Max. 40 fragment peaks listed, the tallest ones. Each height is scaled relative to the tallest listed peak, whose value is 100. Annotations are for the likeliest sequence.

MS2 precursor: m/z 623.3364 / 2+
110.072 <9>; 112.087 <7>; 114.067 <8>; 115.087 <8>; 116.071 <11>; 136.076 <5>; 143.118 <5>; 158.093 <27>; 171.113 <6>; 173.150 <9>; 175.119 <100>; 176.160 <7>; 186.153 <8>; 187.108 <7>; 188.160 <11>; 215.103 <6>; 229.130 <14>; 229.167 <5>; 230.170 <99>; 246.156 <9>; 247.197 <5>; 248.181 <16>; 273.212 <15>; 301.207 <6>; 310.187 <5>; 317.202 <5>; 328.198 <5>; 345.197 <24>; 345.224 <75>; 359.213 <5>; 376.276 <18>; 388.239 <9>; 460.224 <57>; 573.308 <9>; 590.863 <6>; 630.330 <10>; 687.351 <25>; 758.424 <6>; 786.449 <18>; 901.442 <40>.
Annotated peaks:
y1 175.119
cleaved tag 230.170
y3 345.224
b2 460.224
b7 901.442
y1-NH3 158.093
b5 687.351
b1 345.197
y8 786.449
y2-NH3 229.130
b4 630.330
y2 246.156
b3 573.308
immonium R-NH3 112.087
internal-VD-CO 187.108
internal-LG 171.113
internal-VD 215.103
internal-LG-CO 143.118
y3-NH3 328.198
a1 317.202
Interpretation: [TMT6plex]-DDLGGVDVAR
Estimated probability: 0.99
PTMs: a TMT 6/10/11-plex tag on the N-terminus
Formula: C49[13C]4H89N14[15N]O19
Theoretical neutral mass: 1244.6564 Da
Mass error: +1.5 ppm
Intensity explained: 76%
Bonds covered: 8 of 9
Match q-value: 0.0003
From protein: Homoserine dehydrogenase (EMIHUDRAFT_420567, R1DL14)
Protein's organism: Emiliania huxleyi
Measured neutral mass: 1244.658 Da
Stretches of unproven order: V6-D7

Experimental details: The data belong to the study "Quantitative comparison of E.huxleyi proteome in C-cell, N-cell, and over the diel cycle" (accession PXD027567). Material from Emiliania huxleyi was analysed. Quantitative TMT proteomics of whole-cell Emiliania huxleyi proteome over a 24 hour light/dark cycle, and comparing calcifying C-cells with non-calcifying N-cells. The design samples time points across the diel cycle. The protein sample was treated with trypsin for digestion. Instrument used: Q Exactive HF. Fragmentation used: HCD.